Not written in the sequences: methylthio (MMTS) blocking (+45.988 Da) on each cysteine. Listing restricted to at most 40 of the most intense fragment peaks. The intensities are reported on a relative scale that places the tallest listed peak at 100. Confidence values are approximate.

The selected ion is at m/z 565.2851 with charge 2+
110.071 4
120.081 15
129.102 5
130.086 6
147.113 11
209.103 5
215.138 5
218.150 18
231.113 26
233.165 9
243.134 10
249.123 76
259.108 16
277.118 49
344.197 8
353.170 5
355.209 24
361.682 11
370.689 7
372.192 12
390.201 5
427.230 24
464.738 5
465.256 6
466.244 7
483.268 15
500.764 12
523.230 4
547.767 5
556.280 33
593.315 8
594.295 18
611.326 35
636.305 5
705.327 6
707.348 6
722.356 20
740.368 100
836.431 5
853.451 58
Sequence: EFIEQQHAK
Probability correct: 99%
PTMs: none; Chemical formula: C50H76N14O16; Theoretical neutral mass: 1128.5564 Da; Explained intensity: 88%; Cleavages seen: 8 of 8; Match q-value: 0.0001; Organism: Rattus norvegicus; Observed mass: 1128.556 Da
Labelled peaks:
110.071  immonium H
120.081  immonium F
129.102  y1-H2O+
130.086  y1-NH3+
147.113  y1+
209.103  internal-HA
215.138  internal-IE-CO
218.150  y2+
243.134  internal-IE
249.123  a2+
259.108  b2-H2O+
277.118  b2+
355.209  y3+
361.682  y6-H2O++
370.689  y6++
372.192  b3-H2O+
390.201  b3+
427.230  y7++
465.256  y4-H2O+
466.244  y4-NH3+
483.268  y4+
500.764  y8++
556.280  prec-H2O++
594.295  y5-NH3+
611.326  y5+
722.356  y6-H2O+
740.368  y6+
836.431  y7-NH3+
853.451  y7+

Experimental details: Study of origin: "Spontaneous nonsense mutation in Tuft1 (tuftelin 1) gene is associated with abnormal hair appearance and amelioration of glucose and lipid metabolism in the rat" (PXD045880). Taxon: Rattus norvegicus. Sample details: strain: BXH6 recombinant inbred; material: liver; genotype: Tuft1 nonsense mutant. The digesting enzyme was trypsin. Spectra were acquired by HCD fragmentation; the instrument was Orbitrap Exploris 480.